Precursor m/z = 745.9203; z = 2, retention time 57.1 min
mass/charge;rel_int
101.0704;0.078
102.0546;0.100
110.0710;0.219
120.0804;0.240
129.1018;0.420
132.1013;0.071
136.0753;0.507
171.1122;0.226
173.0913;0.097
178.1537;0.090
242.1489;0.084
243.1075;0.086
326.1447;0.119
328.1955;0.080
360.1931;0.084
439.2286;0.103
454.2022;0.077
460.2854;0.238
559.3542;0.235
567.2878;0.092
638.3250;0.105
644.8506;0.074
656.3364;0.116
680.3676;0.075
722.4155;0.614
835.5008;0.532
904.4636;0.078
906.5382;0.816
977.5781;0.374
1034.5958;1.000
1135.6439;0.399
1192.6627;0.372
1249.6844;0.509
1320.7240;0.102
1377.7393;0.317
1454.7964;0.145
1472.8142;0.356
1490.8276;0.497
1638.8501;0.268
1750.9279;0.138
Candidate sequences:
1) IGAGGTGAALYVTRLA (0.99)
Modified residues: none
Monoisotopic mass: 1489.8253 Da
Neutral mass: 1489.826 Da
Order not fixed by the main ion series: T13-R14, L15-A16
Fragment matches:
460.2854: y4
559.3542: y5
722.4155: y6
835.5008: y7
906.5382: y8
977.5781: y9
1034.5958: y10
1135.6439: y11
1192.6627: y12
1249.6844: y13
1320.7240: y14
1377.7393: y15
171.1122: b2
242.1489: b3
656.3364: b9
644.8506: b14(2+)
680.3676: y15-H2O(2+)
439.2286: b6-H2O
567.2878: b8-H2O
638.3250: b9-H2O
1490.8276: parent
243.1075: internal-GAGG
136.0753: imm. Y

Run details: Organism of origin: Bos taurus. Enzyme: none (no digestion step).